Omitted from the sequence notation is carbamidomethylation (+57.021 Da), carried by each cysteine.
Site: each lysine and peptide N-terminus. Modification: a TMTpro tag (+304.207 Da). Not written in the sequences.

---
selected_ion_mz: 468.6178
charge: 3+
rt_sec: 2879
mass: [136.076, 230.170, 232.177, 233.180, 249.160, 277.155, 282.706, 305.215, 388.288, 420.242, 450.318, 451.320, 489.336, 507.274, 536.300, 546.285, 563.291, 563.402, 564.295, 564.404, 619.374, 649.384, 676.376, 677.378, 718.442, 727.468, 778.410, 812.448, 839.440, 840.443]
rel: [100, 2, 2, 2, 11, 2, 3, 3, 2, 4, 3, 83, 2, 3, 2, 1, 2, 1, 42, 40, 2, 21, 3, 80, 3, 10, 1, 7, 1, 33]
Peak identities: 451.320 y1 +K; 564.404 y2 +L; 282.706 y2 2+; 727.468 y3 +Y; 420.242 b1 +D; 507.274 b2 +S; 564.295 b3 +G; 677.378 b4 +L; 840.443 b5 +Y; 546.285 b3-H2O; 536.300 a3; 649.384 a4; 812.448 a5; 249.160 LY-CO internal; 277.155 LY internal; 136.076 imm(Y); 305.215 tag ion
Call: DSGLYLK - secure, 98%
Modifications: only the fixed ones
Formula: C52[13C]14H108N10[15N]4O18
Mass error: -0.1 ppm
Bonds covered: 6 of 6
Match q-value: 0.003
Measured neutral mass: 1402.832 Da
Stretches of unproven order: none

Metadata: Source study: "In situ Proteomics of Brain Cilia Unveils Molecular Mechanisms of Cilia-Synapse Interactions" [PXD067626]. The sample under study is from Mus musculus. Recorded for this sample: extract: streptavidin-enriched biotinylated proteins; fraction: fraction 6. Protease used: trypsin. The data were collected using HCD fragmentation.